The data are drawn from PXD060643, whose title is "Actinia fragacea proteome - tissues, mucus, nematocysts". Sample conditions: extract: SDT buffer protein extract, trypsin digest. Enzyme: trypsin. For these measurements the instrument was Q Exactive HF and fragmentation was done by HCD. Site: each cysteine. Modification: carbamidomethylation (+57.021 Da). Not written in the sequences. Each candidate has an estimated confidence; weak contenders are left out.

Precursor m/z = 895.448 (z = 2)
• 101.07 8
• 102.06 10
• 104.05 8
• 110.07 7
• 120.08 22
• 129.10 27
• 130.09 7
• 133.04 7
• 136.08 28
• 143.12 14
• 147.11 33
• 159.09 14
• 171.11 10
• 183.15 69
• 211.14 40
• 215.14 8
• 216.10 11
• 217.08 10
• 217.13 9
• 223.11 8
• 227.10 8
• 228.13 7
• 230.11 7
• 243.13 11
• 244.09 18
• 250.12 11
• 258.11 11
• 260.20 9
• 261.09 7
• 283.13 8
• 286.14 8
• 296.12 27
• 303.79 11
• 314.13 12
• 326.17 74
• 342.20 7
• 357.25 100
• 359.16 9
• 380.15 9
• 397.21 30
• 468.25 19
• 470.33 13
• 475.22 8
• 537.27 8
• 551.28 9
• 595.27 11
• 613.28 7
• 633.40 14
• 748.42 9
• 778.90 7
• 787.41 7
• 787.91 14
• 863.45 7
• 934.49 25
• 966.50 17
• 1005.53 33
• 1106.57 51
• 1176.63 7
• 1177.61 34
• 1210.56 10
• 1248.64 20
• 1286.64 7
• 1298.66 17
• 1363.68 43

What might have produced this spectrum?
DTPIDAATAADDYLPLK (0.99)

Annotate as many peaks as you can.
147.11 y1, 260.20 y2, 357.25 y3, 470.33 y4, 633.40 y5, 748.42 y6, 863.45 y7, 934.49 y8, 1005.53 y9, 1106.57 y10, 1177.61 y11, 1248.64 y12, 1363.68 y13, 787.41 y15 2+, 217.08 b2, 314.13 b3, 613.28 b6, 129.10 y1-H2O, 130.09 y1-NH3, 778.90 y15-NH3 2+, 296.12 b3-H2O, 595.27 b6-H2O, 286.14 a3, 183.15 internal-PI-CO, 211.14 internal-PI, 258.11 internal-DAA, 326.17 internal-PID, 359.16 internal-DAAT, 397.21 internal-PIDA, 468.25 internal-PIDAA, 136.08 immonium Y

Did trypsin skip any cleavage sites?
No site was missed.

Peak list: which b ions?
b2, b3 and b6.